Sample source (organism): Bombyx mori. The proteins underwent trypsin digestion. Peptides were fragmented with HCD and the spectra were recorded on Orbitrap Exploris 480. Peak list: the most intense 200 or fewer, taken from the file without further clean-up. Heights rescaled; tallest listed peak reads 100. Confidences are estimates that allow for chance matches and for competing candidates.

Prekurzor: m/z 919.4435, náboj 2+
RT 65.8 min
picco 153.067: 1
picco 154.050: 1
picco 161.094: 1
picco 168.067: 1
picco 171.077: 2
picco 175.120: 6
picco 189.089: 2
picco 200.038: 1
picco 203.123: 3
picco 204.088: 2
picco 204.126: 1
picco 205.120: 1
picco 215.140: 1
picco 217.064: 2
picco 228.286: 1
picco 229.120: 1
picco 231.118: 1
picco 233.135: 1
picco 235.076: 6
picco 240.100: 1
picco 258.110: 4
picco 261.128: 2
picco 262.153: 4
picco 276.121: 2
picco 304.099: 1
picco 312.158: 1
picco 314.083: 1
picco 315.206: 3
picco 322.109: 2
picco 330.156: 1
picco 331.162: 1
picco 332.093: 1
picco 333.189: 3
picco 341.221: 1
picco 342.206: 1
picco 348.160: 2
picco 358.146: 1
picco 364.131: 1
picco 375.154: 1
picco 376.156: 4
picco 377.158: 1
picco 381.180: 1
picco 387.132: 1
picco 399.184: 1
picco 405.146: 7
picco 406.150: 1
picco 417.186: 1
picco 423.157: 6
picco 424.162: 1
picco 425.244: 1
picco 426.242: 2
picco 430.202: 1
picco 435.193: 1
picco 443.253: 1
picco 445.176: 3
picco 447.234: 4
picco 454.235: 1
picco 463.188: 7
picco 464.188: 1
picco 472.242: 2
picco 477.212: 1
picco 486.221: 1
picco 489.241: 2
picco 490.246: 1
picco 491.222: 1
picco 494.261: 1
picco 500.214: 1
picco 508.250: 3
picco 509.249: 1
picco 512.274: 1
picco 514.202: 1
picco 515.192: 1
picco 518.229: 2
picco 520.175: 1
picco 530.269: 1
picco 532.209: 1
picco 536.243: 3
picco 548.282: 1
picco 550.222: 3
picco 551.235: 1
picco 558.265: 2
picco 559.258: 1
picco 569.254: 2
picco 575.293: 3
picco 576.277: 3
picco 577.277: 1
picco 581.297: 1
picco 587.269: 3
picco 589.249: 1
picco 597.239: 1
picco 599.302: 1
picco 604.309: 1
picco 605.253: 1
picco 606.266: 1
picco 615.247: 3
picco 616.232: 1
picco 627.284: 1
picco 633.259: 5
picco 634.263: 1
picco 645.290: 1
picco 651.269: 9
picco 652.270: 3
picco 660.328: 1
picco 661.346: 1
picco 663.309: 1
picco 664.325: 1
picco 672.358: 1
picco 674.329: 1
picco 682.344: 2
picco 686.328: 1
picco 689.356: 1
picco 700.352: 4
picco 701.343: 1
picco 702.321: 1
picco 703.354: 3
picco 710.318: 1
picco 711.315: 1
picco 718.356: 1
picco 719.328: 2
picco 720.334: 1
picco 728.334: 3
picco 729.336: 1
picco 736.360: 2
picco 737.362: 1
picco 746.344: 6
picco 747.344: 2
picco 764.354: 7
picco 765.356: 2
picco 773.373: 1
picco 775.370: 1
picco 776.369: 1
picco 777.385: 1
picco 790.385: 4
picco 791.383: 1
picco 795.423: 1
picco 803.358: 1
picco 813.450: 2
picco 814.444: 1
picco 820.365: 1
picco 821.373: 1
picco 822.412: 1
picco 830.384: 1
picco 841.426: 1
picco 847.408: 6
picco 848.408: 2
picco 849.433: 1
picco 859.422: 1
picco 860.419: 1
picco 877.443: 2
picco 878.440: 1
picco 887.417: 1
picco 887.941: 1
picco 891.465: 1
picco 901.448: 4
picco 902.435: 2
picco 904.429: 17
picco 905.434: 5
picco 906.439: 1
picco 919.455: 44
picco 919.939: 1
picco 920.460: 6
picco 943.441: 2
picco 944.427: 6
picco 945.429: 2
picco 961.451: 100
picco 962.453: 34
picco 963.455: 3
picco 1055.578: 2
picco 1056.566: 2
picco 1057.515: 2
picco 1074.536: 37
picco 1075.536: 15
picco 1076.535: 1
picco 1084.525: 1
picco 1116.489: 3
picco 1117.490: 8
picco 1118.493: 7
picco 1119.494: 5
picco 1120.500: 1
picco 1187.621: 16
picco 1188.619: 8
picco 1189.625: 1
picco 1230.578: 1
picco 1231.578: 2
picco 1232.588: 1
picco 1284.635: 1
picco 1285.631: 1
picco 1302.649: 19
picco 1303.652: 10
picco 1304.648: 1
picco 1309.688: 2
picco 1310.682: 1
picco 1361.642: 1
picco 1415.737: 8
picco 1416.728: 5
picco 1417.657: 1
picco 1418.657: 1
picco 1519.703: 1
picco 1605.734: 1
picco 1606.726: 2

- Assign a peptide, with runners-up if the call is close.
  TSSM(+15.99)LDLIGGGSQQNASR 0.99

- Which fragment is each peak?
  - y_1 +R, 175.120
- y_2 +S, 262.153
- y_3 +A, 333.189
- y_4 +N, 447.234
- y_5 +Q, 575.293
- y_6 +Q, 703.354
- y_7 +S, 790.385
- y_8 +G, 847.408
- y_9 +G, 904.429
- y_10 +G, 961.451
- y_11 +I, 1074.536
- y_12 +L, 1187.621
- y_13 +D, 1302.649
- y_14 +L, 1415.737
- b_2 +TS, 189.089
- b_3 +S, 276.121
- b_4 +M(+15.99), 423.157
- b_5 +L, 536.243
- b_6 +D, 651.269
- b_7 +L, 764.354
- b_8 +I, 877.443
- y_5-NH3, 558.265
- y_6-NH3, 686.328
- y_8-NH3, 830.384
- y_10-H2O, 943.441
- y_10-NH3, 944.427
- y_11-NH3, 1057.515
- y_13-H2O, 1284.635
- y_13-NH3, 1285.631
- b_2-H2O, 171.077
- b_3-H2O, 258.110
- b_4-H2O, 405.146
- b_5-CH4SO, 472.242
- b_5-H2O, 518.229
- b_6-CH4SO, 587.269
- b_6-H2O, 633.259
- b_7-CH4SO, 700.352
- b_7-H2O, 746.344
- b_8-H2O, 859.422
- a_2, 161.094
- a_5, 508.250
- a_7, 736.360
- int. SM(+15.99)-H2O, 217.064
- int. LD, 229.120
- int. M(+15.99)L-CO, 233.135
- int. SM(+15.99), 235.076
- int. M(+15.99)L, 261.128
- int. SSM(+15.99)-H2O, 304.099
- int. SSM(+15.99), 322.109
- int. LIGG, 341.221
- int. LDL, 342.206
- int. SM(+15.99)L, 348.160
- int. M(+15.99)LD, 376.156
- int. SSM(+15.99)L, 435.193
- int. SM(+15.99)LD, 463.188
- int. M(+15.99)LDL, 489.241
- int. M(+15.99)LD isotope, 377.158
- b_4-H2O isotope, 406.150
- b_4 isotope, 424.162
- int. SM(+15.99)LD isotope, 464.188
- int. M(+15.99)LDL isotope, 490.246
- a_5 isotope, 509.249
- b_6-H2O isotope, 634.263
- b_6 isotope, 652.270
- a_7 isotope, 737.362
- b_7-H2O isotope, 747.344
- b_7 isotope, 765.356
- y_7 isotope, 791.383
- y_8 isotope, 848.408
- b_8-H2O isotope, 860.419
- b_8 isotope, 878.440
- y_9 isotope, 905.434
- y_9 2nd isotope, 906.439
- y_10-NH3 isotope, 945.429
- y_10 isotope, 962.453
- y_10 2nd isotope, 963.455
- y_11 isotope, 1075.536
- y_11 2nd isotope, 1076.535
- y_12 isotope, 1188.619
- y_12 2nd isotope, 1189.625
- y_13 isotope, 1303.652
- y_13 2nd isotope, 1304.648

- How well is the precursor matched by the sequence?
  Against the calculated m/z of 919.4391, the error is +4.8 ppm.

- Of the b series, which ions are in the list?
  b2, b3, b4, b5, b6, b7 and b8.

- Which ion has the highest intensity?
  For m/z 961.451, the assignment is y_10: the last 10 residues (GGGSQQNASR), charge 1+.

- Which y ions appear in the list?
  y1, y2, y3, y4, y5, y6, y7, y8, y9, y10, y11, y12, y13 and y14.